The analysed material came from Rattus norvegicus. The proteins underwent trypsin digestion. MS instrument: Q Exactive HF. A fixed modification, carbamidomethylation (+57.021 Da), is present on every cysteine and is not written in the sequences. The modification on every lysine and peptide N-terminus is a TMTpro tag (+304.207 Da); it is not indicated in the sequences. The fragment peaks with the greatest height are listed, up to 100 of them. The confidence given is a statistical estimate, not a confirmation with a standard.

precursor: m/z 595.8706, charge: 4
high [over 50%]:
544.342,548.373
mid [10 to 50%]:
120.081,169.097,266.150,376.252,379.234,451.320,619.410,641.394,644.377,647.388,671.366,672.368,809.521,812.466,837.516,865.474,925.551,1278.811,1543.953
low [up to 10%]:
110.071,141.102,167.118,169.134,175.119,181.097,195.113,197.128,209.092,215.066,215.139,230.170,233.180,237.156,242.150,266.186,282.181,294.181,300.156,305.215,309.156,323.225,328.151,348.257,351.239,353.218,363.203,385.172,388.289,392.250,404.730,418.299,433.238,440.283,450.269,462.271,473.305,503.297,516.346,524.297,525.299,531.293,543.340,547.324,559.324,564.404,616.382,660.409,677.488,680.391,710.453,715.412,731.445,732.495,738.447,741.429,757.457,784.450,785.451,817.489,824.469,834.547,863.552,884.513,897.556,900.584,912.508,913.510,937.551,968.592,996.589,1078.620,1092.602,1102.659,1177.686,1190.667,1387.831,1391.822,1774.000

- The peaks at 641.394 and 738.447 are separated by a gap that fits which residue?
  The separation is 97.053, consistent with proline (P) at residue mass 97.053.

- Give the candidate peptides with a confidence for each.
  APAPPVPPAPPALPALAPK (confidence 99%)

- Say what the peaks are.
  int PA-CO 141.102; int PP-CO 167.118; int PA 169.097; int PV-CO 169.134; int PP 195.113; int PV 197.128; int PAP 266.150; int PAL 282.181; int PPV 294.181; cleaved tag 305.215; a1 348.257; int ALPA 353.218; int PAPP 363.203; b1 376.252; int PPAL 379.234; int PALPA 450.269; y1 451.320; int PAPPV 462.271; b2 473.305; a3 516.346; int PPAPPA 531.293; b3 544.342; int PAPPAL 547.324; y2 548.373; int PAPPVP 559.324; y3 619.410; b4 641.394; a5 710.453; y4 732.495; b5 738.447; a6 809.521; b6 837.516; y6 900.584; b9 1102.659; y10 1278.811; y13 1543.953

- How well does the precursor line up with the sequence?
  m/z (calc) = 595.8708; error = -0.3 ppm.

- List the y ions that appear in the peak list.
  y1, y2, y3, y4, y6, y10 and y13.